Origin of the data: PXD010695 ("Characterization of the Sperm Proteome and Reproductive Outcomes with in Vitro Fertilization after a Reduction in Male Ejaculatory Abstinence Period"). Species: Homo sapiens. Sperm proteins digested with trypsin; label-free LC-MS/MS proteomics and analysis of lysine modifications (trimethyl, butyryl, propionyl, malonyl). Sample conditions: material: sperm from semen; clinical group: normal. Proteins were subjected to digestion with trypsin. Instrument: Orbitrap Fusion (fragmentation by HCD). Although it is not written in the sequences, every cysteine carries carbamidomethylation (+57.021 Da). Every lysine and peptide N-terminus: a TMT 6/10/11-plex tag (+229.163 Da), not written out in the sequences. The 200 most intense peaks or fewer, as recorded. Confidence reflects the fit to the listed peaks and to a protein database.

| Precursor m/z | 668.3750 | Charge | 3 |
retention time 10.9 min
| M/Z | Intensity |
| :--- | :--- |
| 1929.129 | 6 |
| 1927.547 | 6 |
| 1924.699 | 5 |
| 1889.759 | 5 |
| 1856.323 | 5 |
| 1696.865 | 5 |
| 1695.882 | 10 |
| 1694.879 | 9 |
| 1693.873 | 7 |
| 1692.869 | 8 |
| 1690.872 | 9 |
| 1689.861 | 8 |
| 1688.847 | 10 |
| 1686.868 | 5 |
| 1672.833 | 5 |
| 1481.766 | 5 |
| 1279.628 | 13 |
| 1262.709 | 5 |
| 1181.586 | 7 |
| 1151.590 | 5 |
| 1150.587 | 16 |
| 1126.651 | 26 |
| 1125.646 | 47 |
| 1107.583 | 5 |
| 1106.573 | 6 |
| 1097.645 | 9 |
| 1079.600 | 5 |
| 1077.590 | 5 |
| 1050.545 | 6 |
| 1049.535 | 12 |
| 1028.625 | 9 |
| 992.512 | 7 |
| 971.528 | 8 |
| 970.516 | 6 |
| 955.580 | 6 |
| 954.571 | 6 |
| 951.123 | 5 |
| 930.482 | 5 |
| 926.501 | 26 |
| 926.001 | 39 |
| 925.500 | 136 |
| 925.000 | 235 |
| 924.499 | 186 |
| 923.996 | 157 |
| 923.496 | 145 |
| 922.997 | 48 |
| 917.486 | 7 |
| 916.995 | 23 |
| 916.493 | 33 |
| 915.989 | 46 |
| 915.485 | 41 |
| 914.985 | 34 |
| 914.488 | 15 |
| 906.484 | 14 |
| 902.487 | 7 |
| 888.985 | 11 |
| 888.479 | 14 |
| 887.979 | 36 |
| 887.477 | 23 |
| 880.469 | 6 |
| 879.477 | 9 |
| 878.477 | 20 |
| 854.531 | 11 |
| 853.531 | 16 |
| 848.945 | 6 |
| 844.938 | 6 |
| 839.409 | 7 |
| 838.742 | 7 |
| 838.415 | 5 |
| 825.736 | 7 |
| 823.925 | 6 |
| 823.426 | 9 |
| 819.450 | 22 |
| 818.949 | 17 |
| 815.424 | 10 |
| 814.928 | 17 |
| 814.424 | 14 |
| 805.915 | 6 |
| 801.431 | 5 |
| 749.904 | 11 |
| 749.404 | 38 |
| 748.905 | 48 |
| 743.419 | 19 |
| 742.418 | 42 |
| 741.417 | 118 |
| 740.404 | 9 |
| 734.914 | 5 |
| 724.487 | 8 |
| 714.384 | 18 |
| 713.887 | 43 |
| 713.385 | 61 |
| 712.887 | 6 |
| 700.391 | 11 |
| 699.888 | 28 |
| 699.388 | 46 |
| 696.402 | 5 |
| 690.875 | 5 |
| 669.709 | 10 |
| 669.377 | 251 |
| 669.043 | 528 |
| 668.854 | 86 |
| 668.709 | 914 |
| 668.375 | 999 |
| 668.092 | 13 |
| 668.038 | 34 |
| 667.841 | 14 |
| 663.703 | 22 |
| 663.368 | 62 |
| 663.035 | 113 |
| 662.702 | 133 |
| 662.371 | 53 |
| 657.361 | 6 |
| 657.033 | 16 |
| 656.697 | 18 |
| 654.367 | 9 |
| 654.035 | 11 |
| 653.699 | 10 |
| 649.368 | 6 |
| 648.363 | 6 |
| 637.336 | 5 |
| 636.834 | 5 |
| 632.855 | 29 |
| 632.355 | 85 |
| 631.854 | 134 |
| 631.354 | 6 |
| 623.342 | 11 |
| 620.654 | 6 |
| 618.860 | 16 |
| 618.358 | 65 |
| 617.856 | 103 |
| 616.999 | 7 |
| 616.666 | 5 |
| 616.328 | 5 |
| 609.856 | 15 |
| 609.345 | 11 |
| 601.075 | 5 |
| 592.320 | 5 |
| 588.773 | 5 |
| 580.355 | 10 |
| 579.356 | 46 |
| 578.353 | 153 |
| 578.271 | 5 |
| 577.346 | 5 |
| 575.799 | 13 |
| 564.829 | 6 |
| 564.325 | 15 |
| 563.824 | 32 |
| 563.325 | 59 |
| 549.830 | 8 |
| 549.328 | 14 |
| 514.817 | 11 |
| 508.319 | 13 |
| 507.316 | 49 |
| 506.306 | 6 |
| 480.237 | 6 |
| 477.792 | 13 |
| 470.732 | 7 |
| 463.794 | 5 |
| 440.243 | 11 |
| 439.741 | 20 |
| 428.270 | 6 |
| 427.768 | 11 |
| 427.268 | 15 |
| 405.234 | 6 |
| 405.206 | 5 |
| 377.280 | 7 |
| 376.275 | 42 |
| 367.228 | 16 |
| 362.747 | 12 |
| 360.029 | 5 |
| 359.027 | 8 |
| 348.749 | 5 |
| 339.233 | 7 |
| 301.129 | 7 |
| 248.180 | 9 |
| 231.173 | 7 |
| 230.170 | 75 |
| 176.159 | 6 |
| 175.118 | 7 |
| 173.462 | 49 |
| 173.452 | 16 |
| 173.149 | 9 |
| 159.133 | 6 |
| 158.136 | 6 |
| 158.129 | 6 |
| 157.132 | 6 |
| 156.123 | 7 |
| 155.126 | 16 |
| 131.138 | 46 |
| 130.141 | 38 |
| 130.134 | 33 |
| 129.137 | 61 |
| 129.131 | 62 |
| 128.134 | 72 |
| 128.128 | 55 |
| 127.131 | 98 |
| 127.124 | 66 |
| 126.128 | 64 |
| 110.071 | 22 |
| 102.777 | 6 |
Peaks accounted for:
y1 +K: 376.275
y2 +M: 507.316
y3 +A: 578.353
y4 +Y: 741.417
y5 +H: 878.477
y5^2: 439.741
y6 +N: 992.512
y7 +G: 1049.535
y8 +T: 1150.587
y8^2: 575.799
y9 +E: 1279.628
y10^2 +K: 818.949
b1 +H: 367.228
b2 +K: 724.487
b2^2: 362.747
b3 +E: 853.531
b3^2: 427.268
b4 +T: 954.571
b4^2: 477.792
b5^2 +G: 506.306
b6 +N: 1125.646
b6^2: 563.325
b7 +H: 1262.709
b7^2: 631.854
b8^2 +Y: 713.385
b9^2 +A: 748.905
b10^2 +M: 814.424
b7-NH3^2: 623.342
b10-NH3^2: 805.915
a1: 339.233
a6: 1097.645
precursor-H2O^3: 662.371
precursor-NH3^3: 662.702
precursor^3: 668.375
int(HY): 301.129
imm. H: 110.071
intact tag: 230.170
reporter ion: 126.128
reporter ion: 127.124
reporter ion: 127.131
reporter ion: 128.128
reporter ion: 128.134
reporter ion: 129.131
reporter ion: 129.137
reporter ion: 130.134
reporter ion: 130.141
reporter ion: 131.138
intact tag 13C: 231.173
y1 13C: 377.280
b3^2 13C: 427.768
b3^2 13C2: 428.270
y5^2 13C: 440.243
y2 13C: 508.319
b6^2 13C: 563.824
b6^2 13C2: 564.325
b6^2 13C3: 564.829
y3 13C: 579.356
y3 13C2: 580.355
b7^2 13C: 632.355
b7^2 13C2: 632.855
precursor-NH3^3 13C: 663.035
precursor-NH3^3 13C2: 663.368
precursor-NH3^3 13C3: 663.703
precursor^3 13C: 668.709
precursor^3 13C2: 669.043
precursor^3 13C3: 669.377
b8^2 13C: 713.887
b8^2 13C2: 714.384
y4 13C: 742.418
y4 13C2: 743.419
b9^2 13C: 749.404
b9^2 13C2: 749.904
b10^2 13C: 814.928
b10^2 13C2: 815.424
y10^2 13C: 819.450
b3 13C: 854.531
y5 13C: 879.477
b4 13C: 955.580
y7 13C: 1050.545
b6 13C: 1126.651
y8 13C: 1151.590
Candidates: {"HKETGNHYAMK": "99%"}
Formula: C80[13C]12H146N21[15N]3O23S | Theoretical neutral mass: 2002.1027 Da | Precursor error: +0.2 ppm | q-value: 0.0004 | Taxon: Homo sapiens